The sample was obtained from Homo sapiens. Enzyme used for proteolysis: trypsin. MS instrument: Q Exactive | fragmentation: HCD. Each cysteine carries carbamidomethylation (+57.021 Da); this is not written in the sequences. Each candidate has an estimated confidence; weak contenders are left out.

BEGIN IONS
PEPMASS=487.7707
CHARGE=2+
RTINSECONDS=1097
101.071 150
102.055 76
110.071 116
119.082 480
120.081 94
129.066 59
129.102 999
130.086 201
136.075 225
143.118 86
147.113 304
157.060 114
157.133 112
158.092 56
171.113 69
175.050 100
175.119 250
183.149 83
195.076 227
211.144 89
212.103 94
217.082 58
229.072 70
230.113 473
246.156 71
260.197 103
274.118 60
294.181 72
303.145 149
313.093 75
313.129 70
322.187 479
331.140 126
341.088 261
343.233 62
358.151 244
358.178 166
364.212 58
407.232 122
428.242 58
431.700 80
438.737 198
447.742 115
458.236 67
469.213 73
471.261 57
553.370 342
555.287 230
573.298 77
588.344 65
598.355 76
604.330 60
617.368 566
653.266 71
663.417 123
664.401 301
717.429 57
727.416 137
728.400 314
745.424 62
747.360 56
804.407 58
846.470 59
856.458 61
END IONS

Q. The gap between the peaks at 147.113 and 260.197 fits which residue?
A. The residue matching the gap of 113.084 is leucine or isoleucine (L/I), residue mass 113.084.

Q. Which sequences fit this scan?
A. TQQPLM[Oxidation]LK (0.99)

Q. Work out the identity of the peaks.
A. 147.113 (y1 +K) | 260.197 (y2 +L) | 407.232 (y3 +M[Oxidation]) | 617.368 (y5 +PL) | 745.424 (y6 +Q) | 230.113 (b2 +TQ) | 129.102 (y1-H2O) | 130.086 (y1-NH3) | 343.233 (y3-CH4SO) | 553.370 (y5-CH4SO) | 728.400 (y6-NH3) | 856.458 (y7-NH3) | 212.103 (b2-H2O) | 358.178 (PLM[Oxidation] internal) | 471.261 (PLM[Oxidation]L internal) | 101.071 (imm. Q)

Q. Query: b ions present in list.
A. b2.

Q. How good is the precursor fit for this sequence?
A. Expected m/z 487.7706; deviation +0.2 ppm.

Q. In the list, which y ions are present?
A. y1, y2, y3, y5 and y6.